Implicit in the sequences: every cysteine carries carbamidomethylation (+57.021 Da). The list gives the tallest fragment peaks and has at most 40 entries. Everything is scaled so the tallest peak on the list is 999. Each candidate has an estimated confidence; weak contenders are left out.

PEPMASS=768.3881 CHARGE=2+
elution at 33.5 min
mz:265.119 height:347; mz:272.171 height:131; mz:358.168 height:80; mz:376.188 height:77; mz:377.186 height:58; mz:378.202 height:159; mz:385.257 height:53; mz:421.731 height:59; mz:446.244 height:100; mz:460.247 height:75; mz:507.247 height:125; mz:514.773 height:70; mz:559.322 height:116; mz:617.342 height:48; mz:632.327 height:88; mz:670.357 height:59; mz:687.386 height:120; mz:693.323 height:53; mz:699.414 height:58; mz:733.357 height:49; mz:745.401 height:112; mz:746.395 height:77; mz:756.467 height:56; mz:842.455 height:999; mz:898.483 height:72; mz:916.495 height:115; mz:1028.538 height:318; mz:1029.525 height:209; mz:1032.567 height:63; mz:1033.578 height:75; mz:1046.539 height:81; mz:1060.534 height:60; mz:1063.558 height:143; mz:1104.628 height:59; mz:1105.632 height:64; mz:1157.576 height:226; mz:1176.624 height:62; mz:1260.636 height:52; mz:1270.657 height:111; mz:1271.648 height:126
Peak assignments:
  446.244 b4
  559.322 b5
  687.386 b6
  916.495 b8
  1063.558 b9
  1176.624 b10
  1271.648 y11-H2O
  670.357 b6-NH3
  898.483 b8-H2O
  1046.539 b9-NH3
Call: VFAQLQTQFIDEP (90%)
Calculated mass: 1534.7668 Da
Mass error: -3.3 ppm
Matched intensity: 20%
Source protein: SCP2 domain-containing protein (MXAN_3475, Q1D6Q2)
Position in protein: 129-141
Measured neutral mass: 1534.762 Da
Residues the ladder does not order: V1-Q4, T7-Q8, D11-P13
Probable second peptide in the scan: TYLEWPQTMLPR, 2+, precursor 767.89. Ions: b2 265.119, y2 272.171, b3 378.202, y3 385.257, b4 507.247, y5 617.342, b5 693.323, y6 745.401, y7 842.455, y8 1028.538, y9 1157.576, y10 1270.657

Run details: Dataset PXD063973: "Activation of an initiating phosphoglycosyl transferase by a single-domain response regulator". Organism(s): Myxococcus xanthus DK 1622. Recorded for this sample: strain: DK1622 background; material: cells. Cleavage enzyme: trypsin. Setup: Orbitrap Exploris 480, HCD.